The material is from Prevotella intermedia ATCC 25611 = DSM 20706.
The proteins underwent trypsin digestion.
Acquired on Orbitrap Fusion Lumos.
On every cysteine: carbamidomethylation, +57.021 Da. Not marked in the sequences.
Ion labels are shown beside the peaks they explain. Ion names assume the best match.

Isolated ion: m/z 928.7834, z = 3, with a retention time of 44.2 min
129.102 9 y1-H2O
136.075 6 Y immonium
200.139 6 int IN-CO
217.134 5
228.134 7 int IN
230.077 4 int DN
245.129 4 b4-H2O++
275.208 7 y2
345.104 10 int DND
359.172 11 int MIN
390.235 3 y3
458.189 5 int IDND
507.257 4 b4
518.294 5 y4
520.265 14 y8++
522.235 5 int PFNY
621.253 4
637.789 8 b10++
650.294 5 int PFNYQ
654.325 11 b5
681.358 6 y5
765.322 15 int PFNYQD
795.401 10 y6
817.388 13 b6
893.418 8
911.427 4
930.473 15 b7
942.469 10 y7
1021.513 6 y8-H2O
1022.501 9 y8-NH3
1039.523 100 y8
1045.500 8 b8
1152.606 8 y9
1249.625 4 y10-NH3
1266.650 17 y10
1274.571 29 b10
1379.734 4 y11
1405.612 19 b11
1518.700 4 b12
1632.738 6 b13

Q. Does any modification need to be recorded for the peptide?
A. The answer is no.

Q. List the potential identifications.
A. KSQYFYIDNDMINIPFNYQDKK (99%)

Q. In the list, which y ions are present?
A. y2, y3, y4, y5, y6, y7, y8, y9, y10 and y11.

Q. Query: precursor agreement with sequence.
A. The deviation from the calculated m/z of 928.7828 is +0.7 ppm.

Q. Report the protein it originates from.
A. Lipocalin-like domain-containing protein (CUB97_07310, A0A2M8MA30), residues 404 to 425; it is shared, with other genes numbering 13.